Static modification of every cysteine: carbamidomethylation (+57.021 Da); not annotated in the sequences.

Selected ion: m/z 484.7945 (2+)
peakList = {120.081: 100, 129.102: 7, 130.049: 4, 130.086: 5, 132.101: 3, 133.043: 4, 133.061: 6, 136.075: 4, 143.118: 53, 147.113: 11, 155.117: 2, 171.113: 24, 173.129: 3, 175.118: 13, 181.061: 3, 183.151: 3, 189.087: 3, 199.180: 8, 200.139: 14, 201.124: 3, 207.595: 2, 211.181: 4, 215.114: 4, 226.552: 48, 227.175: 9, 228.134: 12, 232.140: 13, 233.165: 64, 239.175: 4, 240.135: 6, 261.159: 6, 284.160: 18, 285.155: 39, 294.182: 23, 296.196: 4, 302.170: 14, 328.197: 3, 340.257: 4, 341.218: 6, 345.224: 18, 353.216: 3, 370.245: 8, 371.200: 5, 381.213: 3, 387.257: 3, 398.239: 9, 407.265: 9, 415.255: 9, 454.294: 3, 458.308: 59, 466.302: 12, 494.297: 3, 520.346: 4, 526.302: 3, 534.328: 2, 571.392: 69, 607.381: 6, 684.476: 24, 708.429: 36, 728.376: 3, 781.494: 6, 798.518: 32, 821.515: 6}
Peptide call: FITSIIFK (near certain)
PTMs: none
Mass error: +0.2 ppm
Share of listed intensity explained: 36%
Backbone bonds with an ion: 7 of 7
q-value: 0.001
Neutral mass: 967.574 Da
Ions assigned:
120.081: imm F
233.165: a2
708.429: y6
294.182: y2
284.160: internal-ITS-H2O
302.170: internal-ITS
147.113: y1
415.255: internal-ITSI
407.265: y3
129.102: y1-H2O
607.381: y5
261.159: b2
821.515: y7
130.086: y1-NH3
520.346: y4
Probable second peptide in the scan: GLNLILIGR, 2+, precursor 484.82. Ions: b2 171.113, y1 175.118, y2 232.140, b3 285.155, y3 345.224, b4 398.239, y4 458.308, y5 571.392, y6 684.476, y7 798.518

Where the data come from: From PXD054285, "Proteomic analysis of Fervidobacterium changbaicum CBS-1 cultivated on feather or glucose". The sample was sourced from Fervidobacterium changbaicum. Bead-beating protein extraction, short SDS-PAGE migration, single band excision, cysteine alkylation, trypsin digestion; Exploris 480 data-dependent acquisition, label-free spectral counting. Experimental condition: strain: CBS-1; genome: CP026721. Cleaved with trypsin. Tandem mass spectra were obtained on Orbitrap Exploris 480.